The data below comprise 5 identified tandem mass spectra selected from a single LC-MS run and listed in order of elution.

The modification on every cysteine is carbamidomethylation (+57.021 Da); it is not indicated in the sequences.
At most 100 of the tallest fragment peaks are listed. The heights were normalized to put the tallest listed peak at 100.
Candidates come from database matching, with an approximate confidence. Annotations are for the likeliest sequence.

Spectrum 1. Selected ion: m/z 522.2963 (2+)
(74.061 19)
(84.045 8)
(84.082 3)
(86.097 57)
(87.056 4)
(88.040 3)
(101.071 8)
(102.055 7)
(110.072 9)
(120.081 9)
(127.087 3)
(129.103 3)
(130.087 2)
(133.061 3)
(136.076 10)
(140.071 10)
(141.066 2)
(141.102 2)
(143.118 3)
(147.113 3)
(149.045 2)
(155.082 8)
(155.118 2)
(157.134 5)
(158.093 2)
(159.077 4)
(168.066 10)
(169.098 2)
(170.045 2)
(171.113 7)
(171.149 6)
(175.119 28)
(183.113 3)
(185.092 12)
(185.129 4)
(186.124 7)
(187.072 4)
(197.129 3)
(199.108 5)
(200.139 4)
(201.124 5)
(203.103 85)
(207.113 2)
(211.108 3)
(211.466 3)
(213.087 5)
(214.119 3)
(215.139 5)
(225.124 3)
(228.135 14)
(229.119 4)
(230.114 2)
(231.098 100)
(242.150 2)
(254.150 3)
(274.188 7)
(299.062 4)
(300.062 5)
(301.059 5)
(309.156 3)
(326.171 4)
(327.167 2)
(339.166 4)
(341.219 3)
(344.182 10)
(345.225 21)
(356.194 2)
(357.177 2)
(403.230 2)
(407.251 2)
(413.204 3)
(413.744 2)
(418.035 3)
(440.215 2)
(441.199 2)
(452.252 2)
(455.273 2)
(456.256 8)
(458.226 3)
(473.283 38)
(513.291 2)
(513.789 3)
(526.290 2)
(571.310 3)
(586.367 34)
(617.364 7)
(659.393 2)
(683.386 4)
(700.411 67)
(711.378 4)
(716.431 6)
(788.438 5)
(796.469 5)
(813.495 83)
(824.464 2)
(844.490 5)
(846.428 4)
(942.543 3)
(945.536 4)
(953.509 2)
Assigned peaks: 175.119: y1, 274.188: y2, 345.225: y3, 473.283: y4, 586.367: y5, 700.411: y6, 813.495: y7, 407.251: y7(2+), 942.543: y8, 231.098: b2, 344.182: b3, 458.226: b4, 571.310: b5, 158.093: y1-NH3, 455.273: y4-H2O, 456.256: y4-NH3, 683.386: y6-NH3, 796.469: y7-NH3, 213.087: b2-H2O, 326.171: b3-H2O, 440.215: b4-H2O, 441.199: b4-NH3, 74.061: a1, 203.103: a2, 513.291: precursor-H2O(2+), 143.118: internal AV-CO, 171.113: internal AV, 200.139: internal LN-CO, 228.135: internal LN, 242.150: internal LQ, 339.166: internal ELN-H2O, 341.219: internal LNL, 356.194: internal NLQ, 357.177: internal ELN, 84.045: Imm-E-H2O, 86.097: Imm-L/I, 87.056: Imm-N, 101.071: Imm-Q, 102.055: Imm-E
Ranking: {"TELNLQAVR": "confident, 99%"}
Modified residues: none
Protein's organism: Cupriavidus necator

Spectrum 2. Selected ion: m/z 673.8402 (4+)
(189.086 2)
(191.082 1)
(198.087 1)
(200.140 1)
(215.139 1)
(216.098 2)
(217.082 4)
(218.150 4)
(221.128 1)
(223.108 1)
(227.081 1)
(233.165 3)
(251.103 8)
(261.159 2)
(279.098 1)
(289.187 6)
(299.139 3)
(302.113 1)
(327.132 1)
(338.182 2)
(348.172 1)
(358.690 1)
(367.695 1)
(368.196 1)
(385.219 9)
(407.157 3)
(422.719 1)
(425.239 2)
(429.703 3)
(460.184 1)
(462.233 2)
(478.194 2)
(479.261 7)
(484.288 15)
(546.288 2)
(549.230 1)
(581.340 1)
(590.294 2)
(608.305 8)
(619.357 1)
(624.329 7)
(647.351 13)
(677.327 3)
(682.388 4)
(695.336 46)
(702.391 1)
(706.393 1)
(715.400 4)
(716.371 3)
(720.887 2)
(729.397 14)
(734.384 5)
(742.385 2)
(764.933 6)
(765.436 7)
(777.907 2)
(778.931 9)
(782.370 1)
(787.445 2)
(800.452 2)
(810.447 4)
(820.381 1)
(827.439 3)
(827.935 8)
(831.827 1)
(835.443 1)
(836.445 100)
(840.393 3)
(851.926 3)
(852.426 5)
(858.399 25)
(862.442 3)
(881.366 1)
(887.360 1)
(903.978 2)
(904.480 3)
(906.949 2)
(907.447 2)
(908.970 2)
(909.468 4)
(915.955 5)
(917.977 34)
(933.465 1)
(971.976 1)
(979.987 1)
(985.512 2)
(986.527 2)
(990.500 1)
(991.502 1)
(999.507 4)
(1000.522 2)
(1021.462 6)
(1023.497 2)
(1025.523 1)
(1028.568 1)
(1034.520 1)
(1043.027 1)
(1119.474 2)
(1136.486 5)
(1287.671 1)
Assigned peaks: 218.150: y2, 289.187: y3, 479.261: y4, 608.305: y5, 695.336: y6, 348.172: y6(2+), 858.399: y7, 429.703: y7(2+), 1021.462: y8, 1136.486: y9, 851.926: y14(2+), 915.955: y15(2+), 979.987: y16(2+), 1023.497: y17(2+), 385.219: b3, 484.288: b4, 647.351: b5, 734.384: b6, 367.695: b6(2+), 862.442: b7, 990.500: b8, 624.329: b10(2+), 729.397: b12(2+), 778.931: b13(2+), 836.445: b14(2+), 917.977: b15(2+), 999.507: b16(2+), 1043.027: b17(2+), 200.140: y2-H2O, 462.233: y4-NH3, 590.294: y5-H2O, 677.327: y6-H2O, 840.393: y7-H2O, 906.949: y15-H2O(2+), 907.447: y15-NH3(2+), 368.196: b3-NH3, 716.371: b6-H2O, 358.690: b6-H2O(2+), 422.719: b7-H2O(2+), 720.887: b12-NH3(2+), 827.439: b14-H2O(2+), 827.935: b14-NH3(2+), 908.970: b15-H2O(2+), 909.468: b15-NH3(2+), 1034.520: b17-NH3(2+), 619.357: a5, 706.393: a6, 189.086: internal SE-CO, 198.087: internal SQ-H2O, 216.098: internal SQ, 217.082: internal SE, 223.108: internal YS-CO, 251.103: internal YS, 279.098: internal DY, 299.139: internal YY-CO, 327.132: internal YY, 407.157: internal SEW[Trp->Kynurenin], 425.239: internal PLVD, 478.194: internal SEW[Trp->Kynurenin]A, 852.426: y14(2+)+i, 991.502: b8+i
Ranking: {"RLDVYSQQTRPLVDYYSEW[Trp->Kynurenin]AAK": "probable, 90%"}
Modified residues: oxidation to kynurenine on W19
Protein's organism: Cupriavidus necator

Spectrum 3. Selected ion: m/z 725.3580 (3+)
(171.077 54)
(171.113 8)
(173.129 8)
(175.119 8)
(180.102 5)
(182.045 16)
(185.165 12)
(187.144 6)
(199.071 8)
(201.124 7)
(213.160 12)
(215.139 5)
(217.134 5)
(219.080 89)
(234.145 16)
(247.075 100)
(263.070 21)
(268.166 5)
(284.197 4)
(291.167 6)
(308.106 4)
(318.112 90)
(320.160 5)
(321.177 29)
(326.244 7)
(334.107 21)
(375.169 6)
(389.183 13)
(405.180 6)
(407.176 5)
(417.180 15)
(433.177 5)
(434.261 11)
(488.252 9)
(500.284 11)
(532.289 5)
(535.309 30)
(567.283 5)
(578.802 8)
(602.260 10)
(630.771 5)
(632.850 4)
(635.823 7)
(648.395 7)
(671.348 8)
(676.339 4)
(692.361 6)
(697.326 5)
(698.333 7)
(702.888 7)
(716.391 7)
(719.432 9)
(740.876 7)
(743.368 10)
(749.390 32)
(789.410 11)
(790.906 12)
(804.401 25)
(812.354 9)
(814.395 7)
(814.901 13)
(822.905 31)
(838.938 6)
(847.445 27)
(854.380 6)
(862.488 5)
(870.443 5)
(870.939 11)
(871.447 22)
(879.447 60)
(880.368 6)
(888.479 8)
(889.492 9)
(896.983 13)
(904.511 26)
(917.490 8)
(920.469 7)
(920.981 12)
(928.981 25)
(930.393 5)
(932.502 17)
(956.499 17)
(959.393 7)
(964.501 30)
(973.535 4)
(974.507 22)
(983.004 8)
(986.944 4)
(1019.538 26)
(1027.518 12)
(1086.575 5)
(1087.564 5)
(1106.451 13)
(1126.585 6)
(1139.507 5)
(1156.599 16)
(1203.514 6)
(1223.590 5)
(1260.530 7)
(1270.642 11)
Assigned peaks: 234.145: y2, 321.177: y3, 434.261: y4, 535.309: y5, 648.395: y6, 719.432: y7, 904.511: y9, 1019.538: y10, 1156.599: y11, 578.802: y11(2+), 1270.642: y12, 635.823: y12(2+), 692.361: y13(2+), 749.390: y14(2+), 822.905: y15(2+), 879.447: y16(2+), 928.981: y17(2+), 964.501: y18(2+), 247.075: b2, 318.112: b3, 417.180: b4, 740.876: y14-NH3(2+), 790.906: y15-CH4SO(2+), 814.395: y15-NH3(2+), 847.445: y16-CH4SO(2+), 870.443: y16-H2O(2+), 870.939: y16-NH3(2+), 896.983: y17-CH4SO(2+), 920.469: y17-NH3(2+), 932.502: y18-CH4SO(2+), 219.080: a2, 389.183: a4, 171.113: internal AV, 173.129: internal LS-CO, 185.165: internal VL-CO, 187.144: internal IT-CO, 201.124: internal LS, 213.160: internal VL, 215.139: internal IT, 284.197: internal AVL, 375.169: internal LM[Oxidation]N, 488.252: internal LM[Oxidation]NL, 814.901: y15-NH3(2+)+i, 871.447: y16-NH3(2+)+i
Ranking: {"DMAVLM[Oxidation]NLNHN[Deamidated]GQAITLSSK": "confident, 98%"}
Modified residues: oxidation on M6 and deamidation on N11
Protein's organism: Cupriavidus necator

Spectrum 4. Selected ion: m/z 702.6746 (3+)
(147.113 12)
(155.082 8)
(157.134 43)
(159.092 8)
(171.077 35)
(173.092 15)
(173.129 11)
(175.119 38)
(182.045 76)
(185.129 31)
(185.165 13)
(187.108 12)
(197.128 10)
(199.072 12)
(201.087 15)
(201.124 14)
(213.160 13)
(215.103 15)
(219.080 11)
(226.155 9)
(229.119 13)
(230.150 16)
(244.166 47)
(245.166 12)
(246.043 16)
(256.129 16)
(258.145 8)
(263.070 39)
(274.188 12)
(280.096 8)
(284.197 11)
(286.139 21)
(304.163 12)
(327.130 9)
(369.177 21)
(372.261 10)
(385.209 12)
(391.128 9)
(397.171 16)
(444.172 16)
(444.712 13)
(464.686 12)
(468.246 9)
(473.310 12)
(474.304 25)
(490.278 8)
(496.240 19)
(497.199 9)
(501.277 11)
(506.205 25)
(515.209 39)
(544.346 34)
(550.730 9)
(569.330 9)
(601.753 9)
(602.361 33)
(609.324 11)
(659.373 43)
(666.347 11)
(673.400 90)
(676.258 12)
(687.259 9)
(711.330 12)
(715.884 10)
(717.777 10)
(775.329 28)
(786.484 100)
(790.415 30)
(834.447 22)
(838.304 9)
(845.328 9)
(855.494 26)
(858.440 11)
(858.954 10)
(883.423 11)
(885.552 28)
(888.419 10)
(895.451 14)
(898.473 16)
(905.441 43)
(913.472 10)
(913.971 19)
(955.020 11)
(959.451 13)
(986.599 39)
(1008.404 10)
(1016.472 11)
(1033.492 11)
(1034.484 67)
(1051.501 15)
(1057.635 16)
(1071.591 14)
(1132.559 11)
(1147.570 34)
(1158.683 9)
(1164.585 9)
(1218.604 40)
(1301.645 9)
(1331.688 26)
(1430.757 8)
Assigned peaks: 147.113: y1, 244.166: y2, 372.261: y3, 473.310: y4, 544.346: y5, 659.373: y6, 790.415: y7, 905.441: y8, 1034.484: y9, 1147.570: y10, 1218.604: y11, 1331.688: y12, 666.347: y12(2+), 1430.757: y13, 715.884: y13(2+), 263.070: b2, 391.128: b3, 676.258: b6, 775.329: b7, 888.419: b8, 959.451: b9, 226.155: y2-H2O, 444.712: y8-NH3(2+), 1016.472: y9-H2O, 913.472: y17-H2O(2+), 913.971: y17-NH3(2+), 199.072: b2-CH4SO, 327.130: b3-CH4SO, 711.330: b7-CH4SO, 895.451: b9-CH4SO, 284.197: internal VLA, 286.139: internal N[Deamidated]GI, 385.209: internal N[Deamidated]GIV
Ranking: {"DM[Oxidation]QN[Deamidated]GIVLAIEDMN[Deamidated]ATKPK": "probable, 95%"}
Modified residues: oxidation on M2, deamidation on N4 and deamidation on N14
Protein's organism: Cupriavidus necator

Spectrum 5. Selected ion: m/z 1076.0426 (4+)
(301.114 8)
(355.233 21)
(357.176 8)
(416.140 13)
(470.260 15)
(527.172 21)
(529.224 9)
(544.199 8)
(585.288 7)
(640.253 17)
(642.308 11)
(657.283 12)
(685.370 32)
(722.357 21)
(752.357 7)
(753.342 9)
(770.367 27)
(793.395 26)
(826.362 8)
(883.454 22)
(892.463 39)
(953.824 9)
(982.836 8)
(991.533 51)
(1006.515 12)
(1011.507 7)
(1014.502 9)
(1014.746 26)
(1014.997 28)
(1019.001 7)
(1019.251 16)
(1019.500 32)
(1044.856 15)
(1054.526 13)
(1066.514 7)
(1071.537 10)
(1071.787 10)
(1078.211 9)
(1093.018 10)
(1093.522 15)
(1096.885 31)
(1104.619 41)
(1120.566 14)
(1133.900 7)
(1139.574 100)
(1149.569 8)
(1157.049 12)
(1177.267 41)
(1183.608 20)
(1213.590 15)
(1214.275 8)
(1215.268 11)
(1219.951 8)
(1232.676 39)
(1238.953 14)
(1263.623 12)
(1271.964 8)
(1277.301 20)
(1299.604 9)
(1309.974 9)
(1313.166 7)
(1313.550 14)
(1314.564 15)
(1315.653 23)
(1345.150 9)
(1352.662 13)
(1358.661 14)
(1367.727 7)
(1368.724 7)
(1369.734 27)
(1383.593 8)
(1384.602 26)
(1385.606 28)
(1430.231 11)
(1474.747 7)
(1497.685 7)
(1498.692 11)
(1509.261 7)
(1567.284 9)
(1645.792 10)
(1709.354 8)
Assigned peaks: 722.357: y6, 793.395: y7, 892.463: y8, 991.533: y9, 1104.619: y10, 1232.676: y11, 1369.734: y12, 685.370: y12(2+), 1430.231: y25(2+), 953.824: y25(3+), 982.836: y26(3+), 1509.261: y27(2+), 1006.515: y27(3+), 1044.856: y28(3+), 1096.885: y30(3+), 1120.566: y31(3+), 1139.574: y32(3+), 1177.267: y33(3+), 1219.951: y34(3+), 1238.953: y35(3+), 1277.301: y36(3+), 1315.653: y37(3+), 1019.001: y38(4+), 355.233: b3, 470.260: b4, 585.288: b5, 642.308: b6, 770.367: b7, 883.454: b8, 1011.507: b10, 752.357: b7-H2O, 753.342: b7-NH3, 1054.526: b21-H2O(2+), 1645.792: b31-H2O(2+), 301.114: internal N[Deamidated]GQ, 357.176: internal LQD, 416.140: internal QDN[Deamidated]G, 1019.251: y38(4+)+i, 1019.500: y38(4+)+2i
Ranking: {"LLQDN[Deamidated]GQIGAGVDASPEVFGRDYNEALVHQIVVAYQANAR isolated at M+2": "probable, 90%"}
Modified residues: deamidation on N5
Protein's organism: Cupriavidus necator

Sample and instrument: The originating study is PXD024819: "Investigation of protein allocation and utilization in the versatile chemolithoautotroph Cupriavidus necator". Organism of origin: Cupriavidus necator H16. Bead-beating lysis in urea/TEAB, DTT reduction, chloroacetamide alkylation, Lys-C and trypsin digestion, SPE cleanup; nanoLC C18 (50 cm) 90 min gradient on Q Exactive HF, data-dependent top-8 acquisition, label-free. Proteolytic enzyme: trypsin. The mass spectrometer used was Q Exactive HF, with HCD as the fragmentation method.